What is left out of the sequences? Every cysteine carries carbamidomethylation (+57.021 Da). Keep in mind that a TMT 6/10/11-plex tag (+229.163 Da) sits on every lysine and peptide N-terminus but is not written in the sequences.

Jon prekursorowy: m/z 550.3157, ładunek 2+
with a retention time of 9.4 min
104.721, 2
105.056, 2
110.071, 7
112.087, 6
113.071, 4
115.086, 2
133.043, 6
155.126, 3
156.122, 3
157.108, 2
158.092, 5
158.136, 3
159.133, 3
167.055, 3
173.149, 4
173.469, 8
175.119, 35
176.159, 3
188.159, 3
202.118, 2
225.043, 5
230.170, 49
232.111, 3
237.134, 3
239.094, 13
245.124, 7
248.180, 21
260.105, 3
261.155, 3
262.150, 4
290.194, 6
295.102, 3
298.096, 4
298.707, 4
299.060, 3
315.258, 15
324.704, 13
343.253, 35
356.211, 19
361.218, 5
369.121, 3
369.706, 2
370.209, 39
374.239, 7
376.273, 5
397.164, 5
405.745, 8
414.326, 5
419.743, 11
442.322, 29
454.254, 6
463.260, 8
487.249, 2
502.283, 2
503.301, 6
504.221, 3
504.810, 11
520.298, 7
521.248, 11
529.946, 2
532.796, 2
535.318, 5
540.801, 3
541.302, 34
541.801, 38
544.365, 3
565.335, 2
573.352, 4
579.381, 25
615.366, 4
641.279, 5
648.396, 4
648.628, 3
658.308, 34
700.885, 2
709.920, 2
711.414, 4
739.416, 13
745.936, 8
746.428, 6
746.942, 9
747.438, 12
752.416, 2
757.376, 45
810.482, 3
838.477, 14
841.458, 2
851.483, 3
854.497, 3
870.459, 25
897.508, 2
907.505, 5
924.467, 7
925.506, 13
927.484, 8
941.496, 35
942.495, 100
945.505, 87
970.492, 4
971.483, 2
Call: LVHCVSR
Match probability: 99%
Molecular formula: C44[13C]4H83N14[15N]O12S
Theoretical neutral mass: 1098.6171 Da
Intensity explained: 47%
From protein: Elongation factor 1-alpha (CTHT_0042620, G0SAK6)
Residues: 604-610
Precursor neutral mass: 1098.617 Da
Peak annotations: 230.170 tag ion | 757.376 y6 | 370.209 b4^2+ | 541.801 parent-17^2+ | 175.119 y1 | 343.253 b1 | 658.308 y5 | 442.322 b2 | 579.381 b3 | 315.258 a1 | 838.477 b5 | 925.506 b6 | 739.416 b4 | 521.248 y4 | 419.743 b5^2+ | 463.260 b6^2+ | 110.071 immonium H | 245.124 y2-17 | 133.043 immonium C(cam) | 112.087 immonium R-17 | 454.254 b6-18^2+ | 907.505 b6-18 | 641.279 y5-17 | 414.326 a2 | 397.164 internal VHC | 361.218 y3 | 158.092 y1-17 | 711.414 a4 | 298.096 internal HC | 262.150 y2 | 260.105 internal CV | 504.221 y4-17 | 810.482 a5 | 237.134 internal VH | 232.111 internal CV-28 | 157.108 y1-18

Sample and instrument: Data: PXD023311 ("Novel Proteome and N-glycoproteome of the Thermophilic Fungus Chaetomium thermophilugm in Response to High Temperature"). Sample from Thermochaetoides thermophila. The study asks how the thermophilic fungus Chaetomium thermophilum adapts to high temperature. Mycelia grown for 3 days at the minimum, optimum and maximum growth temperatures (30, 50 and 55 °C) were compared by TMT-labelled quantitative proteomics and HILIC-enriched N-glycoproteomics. The proteins were cleaved with trypsin. MS2 spectra: HCD, acquired on Q Exactive Plus.